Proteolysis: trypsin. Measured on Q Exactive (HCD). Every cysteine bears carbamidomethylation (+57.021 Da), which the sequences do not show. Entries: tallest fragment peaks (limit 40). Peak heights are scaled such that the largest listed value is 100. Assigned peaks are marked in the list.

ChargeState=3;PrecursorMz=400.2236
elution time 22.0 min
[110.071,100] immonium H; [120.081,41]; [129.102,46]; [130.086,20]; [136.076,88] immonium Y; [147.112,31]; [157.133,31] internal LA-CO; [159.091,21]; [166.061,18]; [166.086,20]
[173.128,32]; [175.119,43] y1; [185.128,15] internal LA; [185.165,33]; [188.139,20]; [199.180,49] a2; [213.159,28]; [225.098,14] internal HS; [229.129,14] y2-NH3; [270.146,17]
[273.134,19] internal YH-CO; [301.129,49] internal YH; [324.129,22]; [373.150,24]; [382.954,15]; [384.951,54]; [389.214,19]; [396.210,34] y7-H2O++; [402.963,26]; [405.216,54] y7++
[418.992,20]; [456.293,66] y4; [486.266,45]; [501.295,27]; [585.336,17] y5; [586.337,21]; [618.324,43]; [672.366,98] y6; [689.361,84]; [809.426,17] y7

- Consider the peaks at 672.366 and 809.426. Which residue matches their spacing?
  Observed difference: 137.060. Matching residue: histidine (H). Residue mass: 137.059.

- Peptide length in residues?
  It contains 10 residues.

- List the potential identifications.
  LLYHSEPLAR (very high)